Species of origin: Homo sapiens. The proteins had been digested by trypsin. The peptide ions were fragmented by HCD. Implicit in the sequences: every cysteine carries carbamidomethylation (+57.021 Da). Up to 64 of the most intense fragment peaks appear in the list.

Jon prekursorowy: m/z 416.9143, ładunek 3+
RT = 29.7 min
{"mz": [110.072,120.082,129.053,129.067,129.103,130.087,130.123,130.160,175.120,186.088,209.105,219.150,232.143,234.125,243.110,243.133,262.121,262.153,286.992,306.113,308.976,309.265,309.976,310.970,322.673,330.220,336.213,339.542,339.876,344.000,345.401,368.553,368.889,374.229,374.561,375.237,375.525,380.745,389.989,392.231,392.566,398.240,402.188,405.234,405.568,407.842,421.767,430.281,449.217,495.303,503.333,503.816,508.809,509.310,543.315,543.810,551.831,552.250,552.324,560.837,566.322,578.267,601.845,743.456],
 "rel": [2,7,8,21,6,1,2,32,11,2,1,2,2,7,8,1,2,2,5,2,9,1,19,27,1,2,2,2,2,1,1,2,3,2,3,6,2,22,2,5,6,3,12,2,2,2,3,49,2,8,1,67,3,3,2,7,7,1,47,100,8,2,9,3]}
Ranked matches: {"GANFVTRKISR": 0.99}
Molecular formula: C54H93N19O15
Mass error: +9.0 ppm
Matched intensity: 65%
Taxon: Homo sapiens
Observed mass: 1247.721 Da
Stretches of unproven order: G1-A2
What each peak is:
immonium F 120.082
b2 129.067
y1 175.120
internal AN 186.088
internal NF-CO 234.125
b3 243.110
internal NF 262.121
y2 262.153
y5^2 330.220
y8^3 336.213
y9^3 374.229
y9^3 13C 374.561
y3 375.237
y6^2 380.745
y7-NH3^2 421.767
y7^2 430.281
y8-NH3^2 495.303
y4 503.333
y8^2 503.816
y9-H2O^2 551.831
y9-NH3^2 552.324
y9^2 560.837
y6-NH3 743.456